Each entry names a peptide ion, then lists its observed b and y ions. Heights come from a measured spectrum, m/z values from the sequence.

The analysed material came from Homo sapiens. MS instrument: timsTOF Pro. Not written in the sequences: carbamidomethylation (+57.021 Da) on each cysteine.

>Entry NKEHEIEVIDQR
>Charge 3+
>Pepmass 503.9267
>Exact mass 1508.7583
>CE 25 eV
peak        Product m/z Relative    Annotation
1           303.178     361         y2
2           319.648     932         b5++
3           418.204     588         y3
4           440.712     185         b7++
5           509.247     378         b4
6           531.289     546         y4
7           630.357     437         y5
8           638.289     806         b5
9           698.365     84          y11++
10          751.373     588         b6
11          759.400     999         y6
12          872.484     386         y7
13          979.484     772         b8

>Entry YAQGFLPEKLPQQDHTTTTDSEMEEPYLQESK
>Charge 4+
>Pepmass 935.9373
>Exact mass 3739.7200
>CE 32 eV
peak        Product m/z Relative    Annotation
1           363.187     426         y3
2           420.188     378         b4
3           432.727     963         y7++
4           491.246     999         y4
5           497.248     745         y8++
6           561.769     473         y9++
7           567.256     355         b5
8           574.311     538         b10++
9           604.330     449         y5
10          627.290     491         y10++
11          680.340     284         b6
12          767.393     502         y6
13          864.446     981         y7
14          993.489     301         y8
15          1122.531    514         y9
16          1244.585    384         b22++
17          1310.105    538         b23++
18          1374.626    372         b24++
19          1439.148    461         b25++

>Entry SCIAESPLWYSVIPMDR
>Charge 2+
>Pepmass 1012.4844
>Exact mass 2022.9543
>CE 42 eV
peak        Product m/z Relative    Annotation
1           248.070     241         b2
2           361.154     211         b3
3           421.186     184         y3
4           432.191     220         b4
5           518.239     999         y4
6           561.234     162         b5
7           631.323     261         y5
8           648.266     193         b6
9           730.392     362         y6
10          745.319     110         b7
11          817.424     153         y7
12          858.403     223         b8
13          980.487     160         y8
14          1044.482    130         b9
15          1166.566    49          y9
16          1207.545    196         b10
17          1279.650    115         y10
18          1376.703    137         y11
19          1393.646    52          b12
20          1463.735    68          y12
21          1506.730    104         b13
22          1663.815    79          y14

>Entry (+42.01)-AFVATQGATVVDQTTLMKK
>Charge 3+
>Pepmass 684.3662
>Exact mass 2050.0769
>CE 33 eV
peak        Product m/z Relative    Annotation
1           261.123     693         b2
2           275.208     485         y2
3           360.192     693         b3
4           406.248     626         y3
5           431.229     358         b4
6           482.760     679         y8++
7           519.332     306         y4
8           532.277     507         b5
9           532.294     649         y9++
10          620.380     82          y5
11          632.352     186         y11++
12          660.335     500         b6
13          667.871     663         y12++
14          696.382     656         y13++
15          717.357     663         b7
16          721.428     581         y6
17          760.411     999         y14++
18          810.935     567         y15++
19          846.453     895         y16++
20          849.486     306         y7
21          889.441     395         b9
22          895.988     529         y17++
23          964.513     827         y8
24          1063.582    879         y9
25          1162.650    425         y10
26          1263.698    507         y11

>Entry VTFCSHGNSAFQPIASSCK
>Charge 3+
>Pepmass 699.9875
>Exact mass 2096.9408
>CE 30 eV
peak        Product m/z Relative    Annotation
1           381.694     633         y7++
2           481.208     627         y4
3           495.709     427         b9++
4           519.258     361         y9++
5           552.245     139         y5
6           668.791     400         b12++
7           732.313     416         b6
8           762.381     999         y7
9           990.410     189         b9

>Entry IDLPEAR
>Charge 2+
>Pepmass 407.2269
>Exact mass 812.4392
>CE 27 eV
peak        Product m/z Relative    Annotation
1           229.118     220         b2
2           246.156     466         y2
3           375.199     376         y3
4           472.251     833         y4
5           568.298     206         b5
6           585.336     999         y5
7           700.362     582         y6

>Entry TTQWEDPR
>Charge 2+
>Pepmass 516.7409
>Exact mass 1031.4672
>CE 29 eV
peak        Product m/z Relative    Annotation
1           272.172     858         y2
2           387.199     999         y3
3           516.241     730         y4
4           517.241     737         b4
5           646.283     333         b5
6           702.321     836         y5
7           830.379     836         y6
8           931.427     779         y7

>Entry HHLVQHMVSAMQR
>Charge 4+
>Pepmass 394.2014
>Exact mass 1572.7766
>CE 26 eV
peak        Product m/z Relative    Annotation
1           275.125     398         b2
2           303.178     744         y2
3           376.701     999         b6++
4           434.218     59          y3
5           442.221     575         b7++
6           487.278     255         b4
7           491.756     222         b8++
8           505.255     555         y4
9           592.287     327         y5
10          615.336     320         b5
11          691.356     692         y6
12          752.395     366         b6
13          822.396     124         y7

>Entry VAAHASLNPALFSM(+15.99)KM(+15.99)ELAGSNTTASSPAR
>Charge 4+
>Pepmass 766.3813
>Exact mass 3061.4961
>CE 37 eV
peak        Product m/z Relative    Annotation
1           343.209     381         y3
2           430.241     400         y4
3           431.233     454         b9++
4           450.246     702         b5
5           466.751     145         b10++
6           517.273     557         y5
7           523.293     151         b11++
8           537.278     751         b6
9           588.310     999         y6
10          650.362     424         b7
11          689.358     696         y7
12          764.405     509         b8
13          790.405     400         y8
14          904.448     442         y9
15          932.495     472         b10
16          935.935     339         y18++
17          991.480     315         y10
18          1036.519    466         b20++
19          1048.502    369         y11
20          1101.530    285         y21++
21          1119.539    61          y12
22          1207.078    54          y23++

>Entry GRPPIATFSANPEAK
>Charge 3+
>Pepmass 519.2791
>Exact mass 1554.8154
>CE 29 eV
peak        Product m/z Relative    Annotation
1           214.130     489         b2
2           311.183     321         b3
3           347.193     410         y3
4           420.740     284         b8++
5           444.245     389         y4
6           464.256     731         b9++
7           499.775     558         b10++
8           521.319     899         b5
9           558.288     237         y5
10          592.357     447         b6
11          629.325     405         y6
12          693.404     999         b7
13          716.357     778         y7
14          840.473     337         b8
15          863.426     615         y8
16          927.505     494         b9
17          964.473     205         y9
18          998.542     458         b10
19          1035.510    189         y10
20          1148.595    294         y11